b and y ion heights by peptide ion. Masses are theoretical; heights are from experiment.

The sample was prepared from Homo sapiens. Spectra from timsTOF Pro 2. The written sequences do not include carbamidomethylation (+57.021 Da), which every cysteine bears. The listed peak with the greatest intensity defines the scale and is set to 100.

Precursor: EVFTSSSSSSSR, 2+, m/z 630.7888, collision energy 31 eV
229.118 29 b2
349.183 27 y3
376.187 14 b3
436.215 20 y4
477.234 15 b4
523.247 20 y5
610.279 41 y6
651.298 4 b6
697.311 52 y7
784.343 100 y8
885.391 59 y9
1032.459 36 y10

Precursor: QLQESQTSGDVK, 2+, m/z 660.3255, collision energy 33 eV
242.150 61 b2
246.181 43 y2
370.208 37 b3
418.230 15 y4
499.251 16 b4
505.262 54 y5
606.309 76 y6
714.342 21 b6
734.368 14 y7
815.389 28 b7
821.400 93 y8
902.421 48 b8
950.443 55 y9
1074.470 29 b10
1078.501 100 y10
1191.585 24 y11

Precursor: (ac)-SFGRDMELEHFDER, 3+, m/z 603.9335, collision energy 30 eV
304.162 46 y2
352.162 33 y5^2
368.658 18 b6^2
416.683 31 y6^2
419.188 28 y3
473.225 29 y7^2
490.241 4 b4
566.257 100 y4
603.266 28 y9^2
605.268 81 b5
622.772 29 b10^2
696.306 19 b11^2
703.316 46 y5
736.308 32 b6
753.820 29 b12^2
767.341 44 y12^2
818.341 12 b13^2
832.358 31 y6
840.875 32 y13^2
865.351 57 b7
945.442 15 y7
978.435 33 b8
1074.485 19 y8
1107.478 26 b9

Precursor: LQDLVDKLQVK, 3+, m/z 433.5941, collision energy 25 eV
242.150 15 b2
246.181 35 y2
357.177 19 b3
374.240 33 y3
415.261 33 y7^2
463.271 25 b8^2
470.261 45 b4
471.803 47 y8^2
487.324 60 y4
529.316 100 y9^2
569.329 28 b5
593.346 63 y10^2
615.419 45 y5
730.446 56 y6
812.451 38 b7
829.514 71 y7
942.598 26 y8
1057.625 27 y9

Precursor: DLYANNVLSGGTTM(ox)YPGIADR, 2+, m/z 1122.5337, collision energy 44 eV
290.146 40 y2
361.183 28 y3
392.182 13 b3
463.219 19 b4
474.267 24 y4
531.289 38 y5
577.262 22 b5
628.341 77 y6
691.305 28 b6
790.373 100 b7
791.405 22 y7
903.457 31 b8
990.489 5 b9
1039.488 11 y9
1047.510 5 b10
1140.535 11 y10
1197.557 21 y11
1205.580 30 b12
1254.578 18 y12
1341.610 10 y13
1453.663 11 b14
1454.694 20 y14
1553.763 12 y15
1616.726 23 b15